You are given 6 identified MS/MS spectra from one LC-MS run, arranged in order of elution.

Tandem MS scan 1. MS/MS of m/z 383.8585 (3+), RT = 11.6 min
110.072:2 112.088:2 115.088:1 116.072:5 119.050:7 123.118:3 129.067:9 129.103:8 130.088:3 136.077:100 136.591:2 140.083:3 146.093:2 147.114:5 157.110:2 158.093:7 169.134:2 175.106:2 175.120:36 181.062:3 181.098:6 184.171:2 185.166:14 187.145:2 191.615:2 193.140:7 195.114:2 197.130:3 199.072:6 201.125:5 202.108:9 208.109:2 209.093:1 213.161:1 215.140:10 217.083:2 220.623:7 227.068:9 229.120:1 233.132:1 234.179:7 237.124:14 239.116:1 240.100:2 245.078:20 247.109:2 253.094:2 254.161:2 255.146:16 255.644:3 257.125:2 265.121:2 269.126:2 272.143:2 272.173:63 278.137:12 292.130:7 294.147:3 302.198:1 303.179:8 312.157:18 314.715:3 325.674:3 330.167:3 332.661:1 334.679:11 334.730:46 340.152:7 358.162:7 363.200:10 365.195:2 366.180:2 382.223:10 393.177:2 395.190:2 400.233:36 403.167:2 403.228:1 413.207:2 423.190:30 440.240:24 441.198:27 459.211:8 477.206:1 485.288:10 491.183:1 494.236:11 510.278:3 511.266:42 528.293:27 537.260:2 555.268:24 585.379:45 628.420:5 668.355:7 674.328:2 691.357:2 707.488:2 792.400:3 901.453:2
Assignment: EDITYQQPR
Assignment confidence: 99%
Molecular formula: C49H76N14O18
Theoretical neutral mass: 1148.5462 Da
Intensity explained: 54%
Bond coverage: 7 of 8
Peak assignments:
175.120  y1+
272.173  y2+
136.591  y2++
400.233  y3+
528.293  y4+
691.357  y5+
792.400  y6+
245.078  b2+
358.162  b3+
459.211  b4+
157.110  y1-H2O+
158.093  y1-NH3+
254.161  y2-H2O+
255.146  y2-NH3+
382.223  y3-H2O+
510.278  y4-H2O+
511.266  y4-NH3+
674.328  y5-NH3+
227.068  b2-H2O+
340.152  b3-H2O+
441.198  b4-H2O+
217.083  a2+
330.167  a3+
187.145  internal IT-CO
197.130  internal IT-H2O
201.125  internal DI-CO
215.140  internal IT
229.120  internal DI
237.124  internal TY-CO
247.109  internal TY-H2O
257.125  internal QQ
265.121  internal TY
292.130  internal YQ
393.177  internal TYQ
112.088  imm(R-NH3)
136.077  imm(Y)

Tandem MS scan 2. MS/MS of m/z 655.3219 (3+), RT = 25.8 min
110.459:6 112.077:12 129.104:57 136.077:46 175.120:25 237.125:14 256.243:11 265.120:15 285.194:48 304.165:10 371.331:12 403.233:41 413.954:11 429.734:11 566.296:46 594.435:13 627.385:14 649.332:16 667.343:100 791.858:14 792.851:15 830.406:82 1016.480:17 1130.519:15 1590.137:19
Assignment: (+42.01)-KKPPPEENGDYTYVER
Assignment confidence: 90%
Molecular formula: C87H130N22O30
Theoretical neutral mass: 1962.9323 Da
Intensity explained: 59%
Bond coverage: 6 of 15
Peak assignments:
175.120  y1+
304.165  y2+
403.233  y3+
566.296  y4+
667.343  y5+
830.406  y6+
649.332  y5-H2O+
237.125  internal YT-CO
265.120  internal YT
136.077  imm(Y)

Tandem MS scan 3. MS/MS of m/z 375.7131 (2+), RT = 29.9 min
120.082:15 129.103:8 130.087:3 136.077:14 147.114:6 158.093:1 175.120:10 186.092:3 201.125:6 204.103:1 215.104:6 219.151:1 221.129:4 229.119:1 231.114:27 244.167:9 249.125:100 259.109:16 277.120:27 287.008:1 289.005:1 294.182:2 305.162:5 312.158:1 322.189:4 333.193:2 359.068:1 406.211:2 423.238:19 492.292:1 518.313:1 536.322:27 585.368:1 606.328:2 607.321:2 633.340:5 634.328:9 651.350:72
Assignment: VN(+0.98)LTFR
Assignment confidence: 99%
Molecular formula: C34H55N9O10
Theoretical neutral mass: 749.4072 Da
Intensity explained: 75%
Bond coverage: 5 of 5
Peak assignments:
175.120  y1+
322.189  y2+
423.238  y3+
536.322  y4+
651.350  y5+
215.104  b2+
158.093  y1-NH3+
305.162  y2-NH3+
406.211  y3-NH3+
518.313  y4-H2O+
633.340  y5-H2O+
634.328  y5-NH3+
201.125  internal N(+0.98)L-CO
221.129  internal TF-CO
229.119  internal N(+0.98)L
231.114  internal TF-H2O
249.125  internal TF
120.082  imm(F)

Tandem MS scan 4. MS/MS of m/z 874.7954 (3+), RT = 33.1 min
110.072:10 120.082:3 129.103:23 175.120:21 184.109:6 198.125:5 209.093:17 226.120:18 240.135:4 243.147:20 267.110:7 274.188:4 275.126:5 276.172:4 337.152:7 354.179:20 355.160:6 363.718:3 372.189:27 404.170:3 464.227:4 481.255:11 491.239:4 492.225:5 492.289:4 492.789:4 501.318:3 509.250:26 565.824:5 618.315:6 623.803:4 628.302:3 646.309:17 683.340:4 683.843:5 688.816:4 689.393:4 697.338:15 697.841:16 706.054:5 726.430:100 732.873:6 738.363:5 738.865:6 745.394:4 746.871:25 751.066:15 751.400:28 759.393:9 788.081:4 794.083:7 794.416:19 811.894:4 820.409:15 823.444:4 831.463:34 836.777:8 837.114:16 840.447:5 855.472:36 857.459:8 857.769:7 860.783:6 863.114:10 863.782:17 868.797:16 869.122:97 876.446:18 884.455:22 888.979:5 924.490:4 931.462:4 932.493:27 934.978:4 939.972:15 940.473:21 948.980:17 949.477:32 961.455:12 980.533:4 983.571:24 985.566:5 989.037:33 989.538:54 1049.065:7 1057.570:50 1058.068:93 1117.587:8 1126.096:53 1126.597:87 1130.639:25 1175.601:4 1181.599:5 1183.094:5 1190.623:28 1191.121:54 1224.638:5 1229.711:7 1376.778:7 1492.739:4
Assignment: NKEHHLSDREFVFKEPQQVVR
Assignment confidence: 99%
Molecular formula: C116H180N36O34
Theoretical neutral mass: 2621.3463 Da
Intensity explained: 87%
Bond coverage: 17 of 20
Peak assignments:
175.120  y1+
274.188  y2+
501.318  y4+
726.430  y6+
363.718  y6++
855.472  y7+
983.571  y8+
492.289  y8++
1130.639  y9+
565.824  y9++
1229.711  y10+
1376.778  y11+
831.463  y13++
888.979  y14++
932.493  y15++
989.037  y16++
1057.570  y17++
1126.096  y18++
751.066  y18+++
1190.623  y19++
794.083  y19+++
836.777  y20+++
243.147  b2+
372.189  b3+
509.250  b4+
646.309  b5+
759.393  b6+
961.455  b8+
623.803  b10++
697.338  b11++
1492.739  b12+
746.871  b12++
820.409  b13++
884.455  b14++
948.980  b15++
1224.638  b20++
980.533  y16-NH3++
1117.587  y18-NH3++
226.120  b2-NH3+
354.179  b3-H2O+
355.160  b3-NH3+
491.239  b4-H2O+
492.225  b4-NH3+
628.302  b5-H2O+
738.363  b12-NH3++
811.894  b13-NH3++
939.972  b15-H2O++
481.255  a4+
618.315  a5+
868.797  precursor-H2O+++
869.122  precursor-NH3+++
267.110  internal EH
275.126  internal HH
276.172  internal FK
404.170  internal EHH
110.072  imm(H)
120.082  imm(F)
492.789  y8++ isotope
697.841  b11++ isotope
738.865  b12-NH3++ isotope
751.400  y18+++ isotope
794.416  y19+++ isotope
837.114  y20+++ isotope
940.473  b15-H2O++ isotope
949.477  b15++ isotope
989.538  y16++ isotope
1058.068  y17++ isotope
1126.597  y18++ isotope
1191.121  y19++ isotope

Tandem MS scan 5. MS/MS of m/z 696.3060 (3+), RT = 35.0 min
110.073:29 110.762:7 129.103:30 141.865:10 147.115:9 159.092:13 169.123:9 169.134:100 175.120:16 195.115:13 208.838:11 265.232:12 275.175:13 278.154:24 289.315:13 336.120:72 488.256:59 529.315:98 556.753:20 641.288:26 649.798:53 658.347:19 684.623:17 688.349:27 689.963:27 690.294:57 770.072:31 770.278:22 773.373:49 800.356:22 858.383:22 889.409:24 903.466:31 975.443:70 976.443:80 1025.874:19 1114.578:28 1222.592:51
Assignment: N(+0.98)EKDSVDWHSDDEPSLGR
Assignment confidence: 90%
Molecular formula: C86H127N25O36
Theoretical neutral mass: 2085.8876 Da
Intensity explained: 45%
Bond coverage: 8 of 17
Peak assignments:
175.120  y1+
529.315  y5+
658.347  y6+
773.373  y7+
975.443  y9+
556.753  y10++
649.798  y11++
800.356  y14++
641.288  y11-NH3++
690.294  precursor-H2O+++
110.073  imm(H)
159.092  imm(W)
976.443  y9+ isotope

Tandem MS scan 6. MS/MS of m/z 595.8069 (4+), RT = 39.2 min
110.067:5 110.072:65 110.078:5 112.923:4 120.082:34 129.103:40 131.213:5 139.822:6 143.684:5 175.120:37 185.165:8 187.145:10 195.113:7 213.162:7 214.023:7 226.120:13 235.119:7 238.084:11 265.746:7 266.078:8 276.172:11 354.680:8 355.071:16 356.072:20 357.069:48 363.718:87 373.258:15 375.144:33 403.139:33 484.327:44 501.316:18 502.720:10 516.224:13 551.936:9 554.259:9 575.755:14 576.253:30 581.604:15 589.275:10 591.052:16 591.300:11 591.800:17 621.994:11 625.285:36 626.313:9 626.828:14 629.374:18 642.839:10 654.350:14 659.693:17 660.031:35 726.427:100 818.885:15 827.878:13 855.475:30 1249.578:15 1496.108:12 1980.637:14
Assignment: EHHLSDREFVFKEPQQVVR
Assignment confidence: 90%
Molecular formula: C106H162N32O31
Theoretical neutral mass: 2379.2084 Da
Intensity explained: 43%
Bond coverage: 8 of 18
Peak assignments:
175.120  y1+
373.258  y3+
501.316  y4+
629.374  y5+
726.427  y6+
363.718  y6++
855.475  y7+
621.994  y15+++
659.693  y16+++
226.120  internal PQ
276.172  internal FK
110.072  imm(H)
120.082  imm(F)
660.031  y16+++ isotope

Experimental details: This sample is of Homo sapiens origin. Proteolysis: trypsin. The spectra were recorded with HCD fragmentation.